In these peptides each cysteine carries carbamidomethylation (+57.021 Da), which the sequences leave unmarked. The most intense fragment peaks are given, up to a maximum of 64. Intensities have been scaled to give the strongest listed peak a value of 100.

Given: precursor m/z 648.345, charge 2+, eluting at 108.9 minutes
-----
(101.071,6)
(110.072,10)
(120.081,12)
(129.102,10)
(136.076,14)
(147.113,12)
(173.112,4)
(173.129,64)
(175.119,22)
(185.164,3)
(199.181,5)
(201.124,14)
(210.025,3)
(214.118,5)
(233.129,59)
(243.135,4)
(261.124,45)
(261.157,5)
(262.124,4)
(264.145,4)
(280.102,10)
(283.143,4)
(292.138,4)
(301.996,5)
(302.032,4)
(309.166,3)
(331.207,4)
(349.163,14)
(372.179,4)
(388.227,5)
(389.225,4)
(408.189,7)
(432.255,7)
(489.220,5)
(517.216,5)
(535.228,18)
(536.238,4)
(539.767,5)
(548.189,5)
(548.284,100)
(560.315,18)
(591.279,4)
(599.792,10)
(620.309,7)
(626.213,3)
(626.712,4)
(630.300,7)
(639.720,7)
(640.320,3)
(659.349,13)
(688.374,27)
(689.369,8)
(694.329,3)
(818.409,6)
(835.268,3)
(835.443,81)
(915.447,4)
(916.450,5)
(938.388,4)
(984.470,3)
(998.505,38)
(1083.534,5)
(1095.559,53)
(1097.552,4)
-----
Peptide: SIPYFQQTGVR 99%
Modifications: none
Elemental formula: C59H90N16O17
Calculated monoisotopic mass: 1294.6670 Da
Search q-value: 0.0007
Protein: Phosphoglucomutase-1 (PGM1, P36871)
Residues: 319-329
Species: Homo sapiens
Residues whose order the peaks leave open: S1-I2, G9-V10
Peak assignments:
548.284	y9++
835.443	y7+
173.129	a2+
233.129	int(PY-CO)
1095.559	y9+
261.124	int(PY)
998.505	y8+
688.374	y6+
175.119	y1+
560.315	y5+
201.124	b2+
136.076	imm. Y
120.081	imm. F
432.255	y4+
408.189	int(PYF)
101.071	imm. Q
818.409	y7-NH3+
539.767	y9-NH3++
331.207	y3+

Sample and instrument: Sampled organism(s): Homo sapiens. Digested with trypsin. The experiment used HCD for fragmentation.